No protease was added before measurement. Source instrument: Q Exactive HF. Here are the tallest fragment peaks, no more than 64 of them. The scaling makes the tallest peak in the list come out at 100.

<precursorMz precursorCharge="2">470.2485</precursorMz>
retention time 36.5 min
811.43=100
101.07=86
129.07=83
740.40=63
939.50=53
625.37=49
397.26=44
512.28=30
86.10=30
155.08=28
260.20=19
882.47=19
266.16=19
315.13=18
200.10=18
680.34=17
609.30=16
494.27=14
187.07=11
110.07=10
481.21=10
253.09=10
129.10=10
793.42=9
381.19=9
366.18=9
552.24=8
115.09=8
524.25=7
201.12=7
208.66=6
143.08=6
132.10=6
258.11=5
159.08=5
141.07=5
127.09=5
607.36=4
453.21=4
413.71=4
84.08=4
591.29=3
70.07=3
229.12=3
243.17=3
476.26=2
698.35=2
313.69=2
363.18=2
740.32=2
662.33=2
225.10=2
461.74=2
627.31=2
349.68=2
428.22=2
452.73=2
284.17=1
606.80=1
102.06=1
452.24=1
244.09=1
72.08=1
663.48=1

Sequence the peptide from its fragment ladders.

Precursor m/z 470.2485, charge 2+, neutral mass 938.482 Da.

y series, read from the C-terminus, beginning at water plus a proton (19.018):
y1 132.10: +113.08 = L/I
y2 260.20: +128.10 = K
y3 397.26: +137.06 = H
y4 512.28: +115.02 = D
y5 625.37: +113.09 = L/I
y6 740.40: +115.03 = D
y7 811.43: +71.03 = A
y8 882.47: +71.04 = A
Step from the last y ion to MH+: 57.02 = G

Reading from the N-terminal end, the b series starts at a proton (1.007):
b? 129.07: +128.06 = maybe Q, or A + G; order not shown
b? 200.10: +71.03 = A
b? 315.13: +115.03 = D
b? 428.22: +113.09 = L/I

The peptide in the match is GAADIDHKL, at 938.482 Da by calculation. The mass differences alone cannot distinguish L from I.

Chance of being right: 99%
Peaks accounted for: {"y7": 811.43, "a2": 101.07, "b2": 129.07, "y6": 740.40, "y5": 625.37, "y3": 397.26, "y4": 512.28, "immonium L/I": 86.10, "y2": 260.20, "y8": 882.47, "internal HK": 266.16, "b4": 315.13, "b3": 200.10, "y4-H2O": 494.27, "internal AD": 187.07, "immonium H": 110.07, "internal DIDH": 481.21, "internal DH": 253.09, "y7-H2O": 793.42, "internal DHK": 381.19, "internal IDH": 366.18, "internal AA-CO": 115.09, "internal DI-CO": 201.12, "internal AA": 143.08, "y1": 132.10, "internal AAD": 258.11, "internal AD-CO": 159.08, "y5-H2O": 607.36, "immonium K-NH3": 84.08, "internal DI": 229.12, "y2-NH3": 243.17, "internal DH-CO": 225.10, "b5": 428.22}